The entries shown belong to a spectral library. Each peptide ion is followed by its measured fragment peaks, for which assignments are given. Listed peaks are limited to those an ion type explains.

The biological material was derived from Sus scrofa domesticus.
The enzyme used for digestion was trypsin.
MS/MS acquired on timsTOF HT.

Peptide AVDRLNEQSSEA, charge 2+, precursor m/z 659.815
(442.235 111) "b4"
(521.217 167) "y5"
(541.767 308) "b10-H2O++"
(555.322 130) "b5"
(615.290 123) "b11++"
(615.794 224) "y11-NH3++"
(651.307 81) "prec-NH3++"
(669.372 329) "b6"
(798.416 853) "b7"
(926.469 712) "b8"
(985.512 138) "a9"
(1013.506 999) "b9"
(1072.544 122) "a10"
(1082.517 153) "b10-H2O"
(1100.532 554) "b10"
(1212.568 426) "b11-NH3"
Match probability: 99%

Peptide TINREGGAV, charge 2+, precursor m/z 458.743
(327.666 23) "b6-NH3++"
(571.282 27) "y6-NH3"
(586.334 23) "a5"
(588.309 63) "y6"
(614.336 105) "b5"
(643.355 40) "a6"
(671.359 140) "b6"
(684.354 30) "y7-H2O"
(685.335 64) "y7-NH3"
(700.375 57) "a7"
(702.354 999) "y7"
(728.370 208) "b7"
(771.414 145) "a8"
(781.398 23) "b8-H2O"
(798.412 24) "y8-NH3"
(799.404 430) "b8"
(815.439 110) "y8"
Match probability: 99%